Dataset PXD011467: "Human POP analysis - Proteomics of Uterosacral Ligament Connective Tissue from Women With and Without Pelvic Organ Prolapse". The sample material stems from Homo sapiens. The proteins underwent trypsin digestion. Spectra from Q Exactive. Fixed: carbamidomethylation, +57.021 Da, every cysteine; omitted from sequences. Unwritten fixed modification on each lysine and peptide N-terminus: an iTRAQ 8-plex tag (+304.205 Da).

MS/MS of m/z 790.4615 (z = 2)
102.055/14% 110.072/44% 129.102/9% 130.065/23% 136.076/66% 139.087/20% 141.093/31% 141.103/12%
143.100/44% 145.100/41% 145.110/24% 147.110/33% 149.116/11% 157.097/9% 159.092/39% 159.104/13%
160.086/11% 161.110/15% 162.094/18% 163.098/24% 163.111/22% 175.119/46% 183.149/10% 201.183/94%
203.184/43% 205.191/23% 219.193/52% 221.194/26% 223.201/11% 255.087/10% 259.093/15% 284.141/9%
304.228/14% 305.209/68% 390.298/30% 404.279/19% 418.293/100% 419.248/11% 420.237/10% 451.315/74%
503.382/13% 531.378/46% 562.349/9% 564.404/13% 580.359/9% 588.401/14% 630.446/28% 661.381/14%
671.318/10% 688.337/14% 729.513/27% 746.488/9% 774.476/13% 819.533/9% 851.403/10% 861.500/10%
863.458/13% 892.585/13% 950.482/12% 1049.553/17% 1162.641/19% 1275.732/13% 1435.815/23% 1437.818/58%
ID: LLVVYPWTQ[Deamidated]R
Probability correct: 0.95
Close rivals: none close
Precursor mass error: +0.5 ppm
Cleavages seen: 6 of 9
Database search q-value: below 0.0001
Fragment ions:
- b1, 418.29
- immonium Y, 136.08
- b2, 531.38
- y1, 175.12
- immonium W, 159.09
- a1, 390.30
- b3, 630.45
- b4, 729.51
- y9, 1162.64
- y8, 1049.55
- y5, 688.34
- a2, 503.38
- b5, 892.59
- y7, 950.48
- y6, 851.40
- y5-NH3, 671.32